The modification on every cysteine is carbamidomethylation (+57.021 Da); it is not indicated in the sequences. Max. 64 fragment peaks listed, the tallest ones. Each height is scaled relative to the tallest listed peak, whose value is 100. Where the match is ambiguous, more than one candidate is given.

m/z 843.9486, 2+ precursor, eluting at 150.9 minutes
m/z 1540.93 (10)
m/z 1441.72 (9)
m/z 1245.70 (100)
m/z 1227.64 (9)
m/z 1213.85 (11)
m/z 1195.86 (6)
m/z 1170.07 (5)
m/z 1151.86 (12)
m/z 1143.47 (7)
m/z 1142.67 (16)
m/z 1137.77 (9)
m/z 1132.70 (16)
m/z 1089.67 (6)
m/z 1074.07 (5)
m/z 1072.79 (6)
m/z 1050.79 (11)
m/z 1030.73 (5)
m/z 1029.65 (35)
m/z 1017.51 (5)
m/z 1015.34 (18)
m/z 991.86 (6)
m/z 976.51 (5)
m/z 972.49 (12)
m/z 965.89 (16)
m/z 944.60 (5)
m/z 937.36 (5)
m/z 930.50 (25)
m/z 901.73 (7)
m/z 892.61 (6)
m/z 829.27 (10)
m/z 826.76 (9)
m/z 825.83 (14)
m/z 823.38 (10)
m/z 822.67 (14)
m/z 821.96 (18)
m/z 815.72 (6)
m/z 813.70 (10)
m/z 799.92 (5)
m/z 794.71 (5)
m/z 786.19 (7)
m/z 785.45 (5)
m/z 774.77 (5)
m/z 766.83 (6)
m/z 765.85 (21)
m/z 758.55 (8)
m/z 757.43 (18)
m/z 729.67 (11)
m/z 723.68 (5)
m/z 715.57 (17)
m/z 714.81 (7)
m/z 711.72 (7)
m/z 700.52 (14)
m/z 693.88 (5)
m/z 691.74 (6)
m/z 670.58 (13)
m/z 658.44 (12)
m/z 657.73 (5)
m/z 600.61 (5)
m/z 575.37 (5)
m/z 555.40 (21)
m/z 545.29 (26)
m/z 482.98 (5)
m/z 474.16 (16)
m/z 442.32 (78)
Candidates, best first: {"(+43.01)-LMWALGQSSDLPVVK": "90%"}
Modifications: carbamylation on the N-terminus | Theoretical neutral mass: 1685.8811 Da | Precursor error: +0.9 ppm | Intensity explained: 61% | Bond coverage: 12 of 14 | Protein match: L-asparaginase 1 (ansA, P26900) | Stretches of unproven order: Q7-S8, P12-V13
Peak assignments: 442.32 = y4, 474.16 = b3, 545.29 = b4, 555.40 = y5, 658.44 = b5, 670.58 = y6, 700.52 = y13++, 715.57 = b6, 757.43 = y7, 758.55 = y7 isotope, 765.85 = y14++, 930.50 = b8, 972.49 = y9, 1017.51 = b9, 1029.65 = y10, 1030.73 = y10 isotope, 1132.70 = b10, 1142.67 = y11, 1195.86 = y12-H2O, 1213.85 = y12, 1227.64 = b11-H2O, 1245.70 = b11, 1441.72 = b13, 1540.93 = b14

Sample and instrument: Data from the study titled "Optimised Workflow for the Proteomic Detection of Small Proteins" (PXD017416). The sample under study is from Bacillus subtilis subsp. subtilis str. 168. The sample: strain: 168 trp+; material: cells; extract: Lys-C digest; method: LTQ Orbitrap Elite, CID. Tandem mass spectra were obtained by CID. Fragments were measured at unit resolution, so match them within 0.5 m/z.